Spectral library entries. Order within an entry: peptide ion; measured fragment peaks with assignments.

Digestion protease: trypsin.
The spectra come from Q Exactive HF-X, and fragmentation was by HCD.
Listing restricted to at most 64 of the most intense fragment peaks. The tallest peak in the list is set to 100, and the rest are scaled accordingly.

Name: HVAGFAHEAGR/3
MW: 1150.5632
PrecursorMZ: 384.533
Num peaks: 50
110.073 100 H immonium
112.088 3 R-NH3 immonium
115.088 3
120.082 18 F immonium
129.104 9
136.063 6
138.068 3
143.119 5
147.115 4
158.094 4 y1-NH3
159.115 8
164.121 7
175.121 6 y1
187.109 4
198.558 3
199.183 6
209.107 4 int. AH
209.143 33 a2
217.779 6
228.138 4 int. VAG
237.137 17 b2
272.175 2
276.138 7 y5-H2O^2
285.147 25 y5^2
300.939 11
303.181 19 y3
320.665 8 y6^2
341.227 3
360.688 5 b7^2
365.196 4 b4
382.692 3
414.694 3
415.194 6 y4-NH3
418.113 8
422.710 11 y8^2
423.706 3
432.226 36 y4
458.231 31 y9^2
480.244 4
493.761 3
507.764 9 y10^2
512.271 7 b5
525.759 4
555.310 4 a6
569.285 19 y5
583.308 16 b6
623.427 3
640.320 11 y6
656.318 4
844.422 4 y8
P(correct): 99%

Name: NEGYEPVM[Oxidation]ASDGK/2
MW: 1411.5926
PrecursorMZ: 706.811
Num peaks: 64
102.057 10 E immonium
110.073 14
129.104 10 y1-H2O
136.077 24 Y immonium
143.084 5
145.099 8
171.079 14
185.058 6
188.105 5
193.100 9 int. GY-CO
195.090 15
199.074 12
204.137 12 y2
209.143 7
216.101 50 a2
221.095 9 int. GY
226.085 29 b2-H2O
227.069 6 b2-NH3
237.138 7
242.116 7
244.096 85 b2
272.175 4
284.091 5 b3-NH3
293.116 6 int. YE
300.123 7
300.948 4
301.118 53 b3
319.165 5 y3
332.128 7 int. EGY-H2O
344.167 5 int. PVM[Oxidation]
350.139 9 int. EGY
351.684 14
360.122 5
406.197 8 y4
410.702 14 y8^2
419.161 5
436.189 15 a4
464.181 12 b4
477.236 13 y5
560.272 5 y6-CH4SO
576.199 5 b5-NH3
589.312 5
593.225 8 b5
617.266 8 int. PVM[Oxidation]ASD
624.273 15 y6
637.796 5
689.321 4
697.825 4
702.362 30
756.397 34 y8-CH4SO
765.363 5
802.384 6 y8-H2O
820.397 100 y8
867.430 7
885.442 8 y9-CH4SO
931.432 14 y9-H2O
949.443 33 y9
976.530 18
1048.503 6 y10-CH4SO
1105.532 15 y11-CH4SO
1112.508 10 y10
1169.527 43 y11
1176.516 5
1308.538 4
P(correct): 99%

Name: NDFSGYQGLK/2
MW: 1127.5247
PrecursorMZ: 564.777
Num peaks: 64
101.073 14 Q immonium
102.057 40
110.073 32
120.083 74 F immonium
129.104 38 y1-H2O
130.052 31
130.088 16 y1-NH3
136.078 47 Y immonium
145.099 15
147.115 34 y1
148.062 67
159.094 8
169.135 7
173.094 8
175.122 24
181.099 31
181.111 25
184.074 21
185.058 14
199.183 8
201.126 10
202.085 41 a2
209.106 100
212.069 8 b2-H2O
230.080 62 b2
230.132 9
235.110 12
241.083 20
259.096 43
260.142 8
261.164 11
272.169 29
283.147 8
288.136 26
293.650 9
304.133 8
317.222 23 y3
332.128 11
375.169 8
377.150 24 b3
405.230 27
428.216 8
445.281 11 y4
447.158 15 b4-NH3
497.286 10
543.333 32
547.301 11
568.340 12
586.291 35
608.345 7 y5
629.404 9
642.347 8
651.333 13
665.371 43 y6
678.290 9
685.357 12
722.362 10
752.403 88 y7
773.396 10
872.489 8
897.446 11
899.475 51 y8
1024.500 9
1093.567 10
P(correct): 99%